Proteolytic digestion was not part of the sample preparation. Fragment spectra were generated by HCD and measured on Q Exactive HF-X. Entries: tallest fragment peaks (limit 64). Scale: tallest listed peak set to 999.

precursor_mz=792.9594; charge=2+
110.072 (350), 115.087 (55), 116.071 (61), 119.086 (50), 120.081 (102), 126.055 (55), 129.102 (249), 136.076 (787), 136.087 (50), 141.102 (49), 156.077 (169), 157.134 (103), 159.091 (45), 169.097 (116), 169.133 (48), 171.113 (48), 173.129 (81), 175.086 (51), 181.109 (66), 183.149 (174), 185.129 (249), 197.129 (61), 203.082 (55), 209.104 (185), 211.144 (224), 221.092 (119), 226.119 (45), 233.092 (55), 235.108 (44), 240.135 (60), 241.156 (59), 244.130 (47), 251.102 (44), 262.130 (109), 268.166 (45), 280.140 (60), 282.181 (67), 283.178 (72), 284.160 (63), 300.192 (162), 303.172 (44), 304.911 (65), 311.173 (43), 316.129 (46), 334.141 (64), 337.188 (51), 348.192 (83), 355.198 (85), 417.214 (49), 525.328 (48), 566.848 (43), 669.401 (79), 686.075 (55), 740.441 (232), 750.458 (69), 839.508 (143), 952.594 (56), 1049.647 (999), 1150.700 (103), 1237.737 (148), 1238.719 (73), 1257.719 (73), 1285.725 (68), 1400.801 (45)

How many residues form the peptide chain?
It has 16 residues.

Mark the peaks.
136.076: Imm-Y, 141.102: int(AP-CO), 157.134: a2, 169.097: int(AP), 171.113: int(VA), 183.149: int(PL-CO), 185.129: b2, 211.144: int(PL), 233.092: int(YS-H2O), 235.108: int(AY), 240.135: int(AAP), 251.102: int(YS), 282.181: y3-H2O, 300.192: y3, 348.192: b3, 417.214: b4-H2O, 525.328: y11++, 566.848: y12-H2O++, 669.401: y7, 740.441: y8, 839.508: y9, 952.594: y10, 1049.647: y11, 1150.700: y12, 1237.737: y13, 1285.725: b13, 1400.801: y14

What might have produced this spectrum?
LAYSTPLVAARAAPLA
Match probability: 99%
Alternatives: none